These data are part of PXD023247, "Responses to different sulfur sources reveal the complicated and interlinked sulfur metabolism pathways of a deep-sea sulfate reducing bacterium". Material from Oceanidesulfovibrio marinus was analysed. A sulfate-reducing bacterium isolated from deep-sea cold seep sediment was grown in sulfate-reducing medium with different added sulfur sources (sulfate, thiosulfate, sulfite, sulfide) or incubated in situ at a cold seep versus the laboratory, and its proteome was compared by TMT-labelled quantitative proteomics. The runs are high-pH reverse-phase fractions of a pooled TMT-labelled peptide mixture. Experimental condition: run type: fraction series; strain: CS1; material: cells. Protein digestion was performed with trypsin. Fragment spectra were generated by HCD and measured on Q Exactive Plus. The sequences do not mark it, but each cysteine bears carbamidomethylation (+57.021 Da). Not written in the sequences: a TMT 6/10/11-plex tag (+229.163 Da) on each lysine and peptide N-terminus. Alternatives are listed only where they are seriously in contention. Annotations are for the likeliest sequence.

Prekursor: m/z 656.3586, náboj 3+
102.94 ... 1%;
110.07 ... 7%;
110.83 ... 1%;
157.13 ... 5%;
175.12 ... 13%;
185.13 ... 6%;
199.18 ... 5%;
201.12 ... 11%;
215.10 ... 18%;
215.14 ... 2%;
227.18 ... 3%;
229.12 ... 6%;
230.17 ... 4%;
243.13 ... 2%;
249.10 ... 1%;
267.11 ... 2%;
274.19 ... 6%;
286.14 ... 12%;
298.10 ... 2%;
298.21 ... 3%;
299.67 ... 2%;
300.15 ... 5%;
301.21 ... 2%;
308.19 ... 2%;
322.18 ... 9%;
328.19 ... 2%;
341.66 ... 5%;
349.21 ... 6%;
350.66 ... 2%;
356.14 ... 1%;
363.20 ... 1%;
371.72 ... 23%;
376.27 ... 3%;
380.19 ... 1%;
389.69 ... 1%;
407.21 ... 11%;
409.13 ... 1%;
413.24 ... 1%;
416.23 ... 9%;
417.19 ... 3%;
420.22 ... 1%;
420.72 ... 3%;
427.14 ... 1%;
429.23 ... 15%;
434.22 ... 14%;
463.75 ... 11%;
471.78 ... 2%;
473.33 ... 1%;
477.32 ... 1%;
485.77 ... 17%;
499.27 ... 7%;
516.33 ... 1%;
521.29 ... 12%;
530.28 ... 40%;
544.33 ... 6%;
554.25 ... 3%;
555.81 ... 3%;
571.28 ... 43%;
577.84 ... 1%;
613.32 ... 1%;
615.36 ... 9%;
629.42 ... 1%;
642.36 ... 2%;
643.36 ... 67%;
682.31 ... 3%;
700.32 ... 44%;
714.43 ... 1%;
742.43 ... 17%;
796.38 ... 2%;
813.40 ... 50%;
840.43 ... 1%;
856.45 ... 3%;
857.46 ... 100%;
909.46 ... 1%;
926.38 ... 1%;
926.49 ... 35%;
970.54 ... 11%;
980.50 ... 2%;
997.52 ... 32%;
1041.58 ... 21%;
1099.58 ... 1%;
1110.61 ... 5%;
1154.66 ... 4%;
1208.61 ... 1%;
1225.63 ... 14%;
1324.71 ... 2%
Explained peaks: 857.46 b6 | 643.36 b4 | 813.40 y6 | 700.32 y5 | 571.28 y4 | 530.28 b3 | 926.49 y7 | 997.52 y8 | 1041.58 b8 | 215.10 internal-VD | 742.43 b5 | 1225.63 y10 | 434.22 y3 | 175.12 y1 | 286.14 y4²⁺ | 463.75 y7²⁺ | 970.54 b7 | 201.12 internal-DI-CO | 407.21 y6²⁺ | 416.23 b2 | 615.36 a4 | 499.27 y8²⁺ | 110.07 immonium H | 185.13 internal-IA | 229.12 internal-DI | 274.19 y2 | 341.66 y5-H2O²⁺ | 300.15 internal-DIA | 199.18 internal-LL-CO | 1110.61 y9 | 157.13 internal-IA-CO | 1154.66 b9 | 230.17 intact tag | 555.81 y9²⁺ | 554.25 y4-NH3 | 298.21 internal-IAL | 682.31 y5-H2O | 417.19 y3-NH3 | 227.18 internal-LL | 350.66 y5²⁺ | 243.13 internal-LE | 980.50 y8-NH3 | 328.19 internal-LVD | 267.11 internal-EH | 301.21 b1 | 298.10 internal-HC | 796.38 y6-NH3 | 215.14 internal-LE-CO | 1324.71 y11 | 380.19 internal-LEH | 909.46 y7-NH3 | 840.43 b6-NH3 | 409.13 internal-EHC-H2O | 413.24 internal-DIAL | 613.32 y10²⁺ | 427.14 internal-EHC | 714.43 a5 | 249.10 internal-EH-H2O | 1208.61 y10-NH3
Peptide: ADNLVDIALLEHCVR - 99%
Mods: only the fixed ones
Elemental formula: C82[13C]4H144N23[15N]O26S
Monoisotopic mass: 1966.0509 Da
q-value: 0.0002
Measured neutral mass: 1966.054 Da
Stretches of unproven order: none